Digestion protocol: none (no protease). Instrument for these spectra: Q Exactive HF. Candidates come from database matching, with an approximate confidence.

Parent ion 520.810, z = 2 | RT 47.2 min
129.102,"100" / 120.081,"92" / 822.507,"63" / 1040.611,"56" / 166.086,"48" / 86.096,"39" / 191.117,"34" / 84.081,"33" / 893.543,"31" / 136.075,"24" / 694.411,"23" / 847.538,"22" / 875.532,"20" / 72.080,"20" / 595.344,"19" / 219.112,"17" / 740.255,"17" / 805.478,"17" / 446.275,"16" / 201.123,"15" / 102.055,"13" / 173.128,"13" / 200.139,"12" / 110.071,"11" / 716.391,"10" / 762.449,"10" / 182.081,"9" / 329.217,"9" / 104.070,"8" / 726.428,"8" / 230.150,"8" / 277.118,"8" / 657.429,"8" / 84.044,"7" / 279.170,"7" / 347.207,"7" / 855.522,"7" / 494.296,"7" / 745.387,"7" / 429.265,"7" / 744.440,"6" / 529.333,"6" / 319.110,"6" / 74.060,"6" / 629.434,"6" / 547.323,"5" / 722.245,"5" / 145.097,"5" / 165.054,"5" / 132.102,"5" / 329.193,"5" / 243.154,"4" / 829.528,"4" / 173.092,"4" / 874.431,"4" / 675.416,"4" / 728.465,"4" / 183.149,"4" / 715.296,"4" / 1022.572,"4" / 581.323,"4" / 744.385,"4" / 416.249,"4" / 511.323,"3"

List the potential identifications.
FAKVTKSLF (secure, 99%)

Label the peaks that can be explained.
y1 +F at 166.086 | y2 +L at 279.170 | y4 +KS at 494.296 | y5 +T at 595.344 | y6 +V at 694.411 | y7 +K at 822.507 | y8 +A at 893.543 | b2 +FA at 219.112 | b3 +K at 347.207 | b4 +V at 446.275 | b5 +T at 547.323 | b6 +K at 675.416 | b7 +S at 762.449 | b8 +L at 875.532 | y7-NH3 at 805.478 | b3-H2O at 329.193 | b7-H2O at 744.440 | b8-H2O++ at 429.265 | a2 at 191.117 | a8 at 847.538 | prec at 1040.611 | int. VT-CO at 173.128 | int. AK at 200.139 | int. VT at 201.123 | int. TK at 230.150 | int. KVT at 329.217 | int. VTKS at 416.249 | Imm-V at 72.080 | Imm-T at 74.060 | Imm-K-NH3 at 84.081 | Imm-L/I at 86.096 | Imm-F at 120.081

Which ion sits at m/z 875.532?
m/z 875.532 is b8: the first 8 residues (FAKVTKSL), charge 1+.